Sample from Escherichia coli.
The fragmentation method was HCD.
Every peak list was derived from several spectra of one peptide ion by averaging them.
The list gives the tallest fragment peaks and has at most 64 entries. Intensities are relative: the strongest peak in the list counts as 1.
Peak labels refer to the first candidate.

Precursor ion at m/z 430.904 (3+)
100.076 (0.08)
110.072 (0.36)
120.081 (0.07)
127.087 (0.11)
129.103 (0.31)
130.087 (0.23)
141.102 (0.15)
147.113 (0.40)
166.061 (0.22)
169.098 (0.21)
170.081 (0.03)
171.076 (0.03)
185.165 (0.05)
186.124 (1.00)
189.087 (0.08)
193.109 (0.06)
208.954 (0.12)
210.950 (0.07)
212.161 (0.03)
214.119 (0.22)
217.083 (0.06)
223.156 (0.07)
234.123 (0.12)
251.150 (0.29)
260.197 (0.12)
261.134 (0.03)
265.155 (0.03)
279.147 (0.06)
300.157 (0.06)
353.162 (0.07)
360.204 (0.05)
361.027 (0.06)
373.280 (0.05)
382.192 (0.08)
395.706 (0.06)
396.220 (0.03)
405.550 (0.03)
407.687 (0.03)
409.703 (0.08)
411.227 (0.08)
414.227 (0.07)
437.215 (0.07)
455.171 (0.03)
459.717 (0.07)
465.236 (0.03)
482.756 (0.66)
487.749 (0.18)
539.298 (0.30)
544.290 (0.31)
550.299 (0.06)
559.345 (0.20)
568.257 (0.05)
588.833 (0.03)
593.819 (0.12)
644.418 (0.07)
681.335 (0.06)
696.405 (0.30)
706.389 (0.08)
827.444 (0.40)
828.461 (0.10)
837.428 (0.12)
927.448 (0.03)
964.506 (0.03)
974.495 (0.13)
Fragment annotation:
m/z 147.113: y1 +K
m/z 260.197: y2 +L
m/z 373.280: y3 +L
m/z 559.345: y5 +GE
m/z 696.405: y6 +H
m/z 827.444: y7 +M
m/z 414.227: y7 2+
m/z 964.506: y8 +H
m/z 482.756: y8 2+
m/z 539.298: y9 2+ +I
m/z 588.833: y10 2+ +V
m/z 214.119: b2 +NV
m/z 459.717: b8 2+
m/z 129.103: y1-H2O
m/z 130.087: y1-NH3
m/z 186.124: a2
m/z 223.156: internal IH-CO
m/z 251.150: internal IH
m/z 300.157: internal GEL
m/z 382.192: internal IHM
m/z 437.215: internal HGEL
m/z 455.171: internal MHGE
m/z 110.072: Imm-H
m/z 828.461: y7 13C
Leading candidate: NVIHMHGELLK, probability 0.99
PTMs: none
Elemental formula: C57H95N17O15S
Calculated mass: 1289.6914 Da
Explained intensity: 62%
Protein: NAD-dependent protein deacylase (cobB, P75960)